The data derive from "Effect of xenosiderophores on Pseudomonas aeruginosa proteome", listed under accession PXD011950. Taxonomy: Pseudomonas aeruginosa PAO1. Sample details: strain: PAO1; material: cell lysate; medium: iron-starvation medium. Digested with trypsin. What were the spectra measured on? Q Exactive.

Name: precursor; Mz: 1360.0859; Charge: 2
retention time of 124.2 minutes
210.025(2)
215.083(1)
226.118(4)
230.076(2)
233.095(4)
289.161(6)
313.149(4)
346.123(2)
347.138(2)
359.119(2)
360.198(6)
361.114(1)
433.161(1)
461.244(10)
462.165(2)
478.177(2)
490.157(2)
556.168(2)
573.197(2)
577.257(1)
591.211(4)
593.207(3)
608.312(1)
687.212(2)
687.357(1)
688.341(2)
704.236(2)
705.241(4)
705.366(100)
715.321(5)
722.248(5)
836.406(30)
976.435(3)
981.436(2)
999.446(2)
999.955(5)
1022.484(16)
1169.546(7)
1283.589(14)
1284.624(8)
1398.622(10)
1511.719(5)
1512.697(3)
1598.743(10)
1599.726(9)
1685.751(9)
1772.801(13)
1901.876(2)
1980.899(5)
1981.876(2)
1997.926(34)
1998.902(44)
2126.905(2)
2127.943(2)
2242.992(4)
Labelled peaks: b2-H2O = 215.08 | int. PQ = 226.12 | int. ND = 230.08 | b2 = 233.10 | y2 = 289.16 | int. PQS = 313.15 | b3-H2O = 346.12 | int. TMN = 347.14 | int. NDE = 359.12 | y3 = 360.20 | int. MND = 361.11 | y4 = 461.24 | int. TMND = 462.17 | b4 = 478.18 | int. MNDE = 490.16 | b5 = 593.21 | y5 = 608.31 | y6-H2O = 687.36 | y6-NH3 = 688.34 | b6-H2O = 704.24 | y6 = 705.37 | b6 = 722.25 | y7 = 836.41 | y8 = 1022.48 | y9 = 1169.55 | y10 = 1283.59 | y11 = 1398.62 | y12 = 1511.72 | y13 = 1598.74 | y14 = 1685.75 | y15 = 1772.80 | y17-NH3 = 1980.90 | y17 = 1997.93
Ranked matches:
  MTMNDEPQSSSLDNFWMPFTANR (very high)
Modified residues: none; Elemental formula: C116H171N31O39S3; Calculated mass: 2718.1513 Da; Cleavages seen: 18 of 22; Protein match: Probable pyridoxal-dependent aminotransferase (PA5313, Q9HTP1); Residues: 1-23; Neutral mass: 2718.157 Da; Order not fixed by the main ion series: M1-T2, M3-N4, P7-Q8, N22-R23